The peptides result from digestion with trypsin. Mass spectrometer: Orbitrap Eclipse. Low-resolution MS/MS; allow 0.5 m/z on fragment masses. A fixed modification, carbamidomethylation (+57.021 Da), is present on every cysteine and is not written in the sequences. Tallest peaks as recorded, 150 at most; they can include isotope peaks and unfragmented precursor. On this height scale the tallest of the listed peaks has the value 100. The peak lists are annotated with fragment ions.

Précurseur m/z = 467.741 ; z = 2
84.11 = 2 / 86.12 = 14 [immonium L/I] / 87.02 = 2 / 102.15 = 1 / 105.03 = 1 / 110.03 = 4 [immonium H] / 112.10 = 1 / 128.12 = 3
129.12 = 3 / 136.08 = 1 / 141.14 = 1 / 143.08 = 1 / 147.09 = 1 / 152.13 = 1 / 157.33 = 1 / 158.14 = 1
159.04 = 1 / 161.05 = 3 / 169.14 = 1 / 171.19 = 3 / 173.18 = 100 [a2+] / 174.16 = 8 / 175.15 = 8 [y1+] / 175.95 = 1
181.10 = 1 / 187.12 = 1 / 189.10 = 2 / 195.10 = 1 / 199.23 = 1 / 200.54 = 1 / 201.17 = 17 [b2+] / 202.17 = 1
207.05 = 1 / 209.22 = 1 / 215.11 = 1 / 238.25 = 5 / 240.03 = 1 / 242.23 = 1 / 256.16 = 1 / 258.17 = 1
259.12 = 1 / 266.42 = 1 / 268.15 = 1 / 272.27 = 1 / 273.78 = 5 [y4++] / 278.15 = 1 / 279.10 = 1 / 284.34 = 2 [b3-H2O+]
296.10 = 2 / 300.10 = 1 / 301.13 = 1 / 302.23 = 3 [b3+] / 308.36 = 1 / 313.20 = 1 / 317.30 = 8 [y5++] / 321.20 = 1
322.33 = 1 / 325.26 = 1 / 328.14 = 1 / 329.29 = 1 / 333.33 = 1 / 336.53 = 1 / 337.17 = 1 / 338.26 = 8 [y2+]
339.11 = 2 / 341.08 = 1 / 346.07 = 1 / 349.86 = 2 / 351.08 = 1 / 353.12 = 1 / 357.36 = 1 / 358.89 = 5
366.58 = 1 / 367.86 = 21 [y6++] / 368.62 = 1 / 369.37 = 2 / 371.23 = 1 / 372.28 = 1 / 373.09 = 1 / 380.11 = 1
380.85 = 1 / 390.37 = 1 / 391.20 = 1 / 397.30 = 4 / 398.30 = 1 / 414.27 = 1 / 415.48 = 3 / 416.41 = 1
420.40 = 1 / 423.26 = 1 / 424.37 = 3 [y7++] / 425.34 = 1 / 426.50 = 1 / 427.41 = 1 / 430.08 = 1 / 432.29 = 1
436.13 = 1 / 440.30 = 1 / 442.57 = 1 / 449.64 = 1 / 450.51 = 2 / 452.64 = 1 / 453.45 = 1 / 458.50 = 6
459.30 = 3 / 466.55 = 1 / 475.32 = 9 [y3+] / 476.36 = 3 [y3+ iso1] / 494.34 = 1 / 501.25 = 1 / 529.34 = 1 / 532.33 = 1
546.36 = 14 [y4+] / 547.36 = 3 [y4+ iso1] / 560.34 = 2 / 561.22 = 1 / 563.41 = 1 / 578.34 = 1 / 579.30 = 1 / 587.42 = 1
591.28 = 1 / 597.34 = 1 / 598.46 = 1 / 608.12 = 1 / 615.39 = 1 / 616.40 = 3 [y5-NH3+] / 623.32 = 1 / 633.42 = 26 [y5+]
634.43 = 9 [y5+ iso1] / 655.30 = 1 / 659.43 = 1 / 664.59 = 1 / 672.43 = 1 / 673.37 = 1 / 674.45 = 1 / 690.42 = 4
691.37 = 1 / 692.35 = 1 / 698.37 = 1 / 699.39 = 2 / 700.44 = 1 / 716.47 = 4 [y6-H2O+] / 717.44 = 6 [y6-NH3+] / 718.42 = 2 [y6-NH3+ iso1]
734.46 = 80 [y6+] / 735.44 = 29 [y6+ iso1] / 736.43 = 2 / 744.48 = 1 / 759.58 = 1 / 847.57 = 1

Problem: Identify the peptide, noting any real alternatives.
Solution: SITSAHYR (0.99)

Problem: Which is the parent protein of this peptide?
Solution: Rab11b (TGME49_320480, A0A125YTY7), residues 76 to 83.

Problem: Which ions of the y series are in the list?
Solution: y1, y2, y3, y4, y5, y6 and y7.

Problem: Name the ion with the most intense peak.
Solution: The ion at m/z 173.18 is a2+, corresponding to the first 2 residues (SI), charge 1+, minus CO.

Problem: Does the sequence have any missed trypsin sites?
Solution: None were missed.